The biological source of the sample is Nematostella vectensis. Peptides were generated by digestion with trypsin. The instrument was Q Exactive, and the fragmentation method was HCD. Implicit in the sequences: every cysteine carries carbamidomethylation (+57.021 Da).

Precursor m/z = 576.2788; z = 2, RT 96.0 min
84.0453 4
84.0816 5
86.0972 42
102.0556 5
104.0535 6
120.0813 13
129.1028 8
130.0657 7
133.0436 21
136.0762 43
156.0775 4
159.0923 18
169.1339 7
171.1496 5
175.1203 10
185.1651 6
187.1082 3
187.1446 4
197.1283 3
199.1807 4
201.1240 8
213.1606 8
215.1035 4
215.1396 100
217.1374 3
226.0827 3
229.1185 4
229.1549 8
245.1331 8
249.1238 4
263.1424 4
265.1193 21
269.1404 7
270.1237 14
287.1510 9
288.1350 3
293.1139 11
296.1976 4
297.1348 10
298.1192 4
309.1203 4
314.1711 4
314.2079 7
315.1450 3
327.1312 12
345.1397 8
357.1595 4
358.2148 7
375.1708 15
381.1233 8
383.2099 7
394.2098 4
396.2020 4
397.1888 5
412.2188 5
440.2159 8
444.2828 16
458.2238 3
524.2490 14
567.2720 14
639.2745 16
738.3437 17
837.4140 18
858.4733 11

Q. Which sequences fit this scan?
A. QWVVDFSDR
Probability correct: 99%

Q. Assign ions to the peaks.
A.
175.12 → y1
524.25 → y4
639.27 → y5
738.34 → y6
837.41 → y7
315.15 → b2
297.13 → b2-H2O
298.12 → b2-NH3
396.20 → b3-H2O
397.19 → b3-NH3
287.15 → a2
567.27 → parent-H2O++
314.17 → internal VVD
84.05 → Imm-Q-NH3
120.08 → Imm-F
159.09 → Imm-W

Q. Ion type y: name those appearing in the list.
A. y1, y4, y5, y6 and y7.

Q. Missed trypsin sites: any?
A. None.

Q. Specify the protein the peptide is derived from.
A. Dynein heavy chain, cytoplasmic (NEMVEDRAFT_v1g241316, A7RXA1), residues 4478 to 4486.